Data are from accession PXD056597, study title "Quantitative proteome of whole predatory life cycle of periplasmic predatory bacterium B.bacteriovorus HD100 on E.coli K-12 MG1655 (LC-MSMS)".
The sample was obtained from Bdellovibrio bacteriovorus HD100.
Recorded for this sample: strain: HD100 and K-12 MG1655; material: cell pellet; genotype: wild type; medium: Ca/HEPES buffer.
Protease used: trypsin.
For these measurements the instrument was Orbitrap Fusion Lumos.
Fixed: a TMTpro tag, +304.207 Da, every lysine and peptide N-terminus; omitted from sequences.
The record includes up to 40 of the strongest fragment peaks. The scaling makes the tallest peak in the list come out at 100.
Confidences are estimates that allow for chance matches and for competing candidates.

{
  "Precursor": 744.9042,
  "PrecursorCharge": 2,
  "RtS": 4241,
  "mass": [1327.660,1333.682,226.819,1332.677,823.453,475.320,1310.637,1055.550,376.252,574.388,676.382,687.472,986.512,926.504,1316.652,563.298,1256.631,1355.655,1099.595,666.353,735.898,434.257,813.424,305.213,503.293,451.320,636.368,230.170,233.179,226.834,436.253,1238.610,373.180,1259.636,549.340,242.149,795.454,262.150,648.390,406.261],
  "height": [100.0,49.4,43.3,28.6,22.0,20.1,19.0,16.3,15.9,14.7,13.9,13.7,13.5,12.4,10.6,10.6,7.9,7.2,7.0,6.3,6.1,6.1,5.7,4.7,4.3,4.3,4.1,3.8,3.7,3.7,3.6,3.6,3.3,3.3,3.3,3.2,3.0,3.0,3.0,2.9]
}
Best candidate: EELFYLQSR
Est. probability: 90%
Alternatives: EEIFYLQSR [5%]
Modifications: only the fixed ones
Formula: C62[13C]7H106N14[15N]2O20
Calculated mass: 1487.7945 Da
Cleavages seen: 7 of 8
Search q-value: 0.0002
Source protein: Transport protein involved in the [Fe-S] cluster assembly (sufD, Q6MRA4)
Protein positions: 364-372
Protein's organism: Bdellovibrio bacteriovorus
Neutral mass: 1487.794 Da
Interpreted peaks, assuming the first: 823.453: b4, 1055.550: y8, 676.382: b3, 986.512: b5, 926.504: y7, 563.298: b2, 1099.595: b6, 666.353: y5, 735.898: parent-H2O^2, 434.257: b1, 813.424: y6, 305.213: cleaved tag, 503.293: y4, 373.180: y3-NH3, 795.454: a4, 262.150: y2, 648.390: a3, 406.261: a1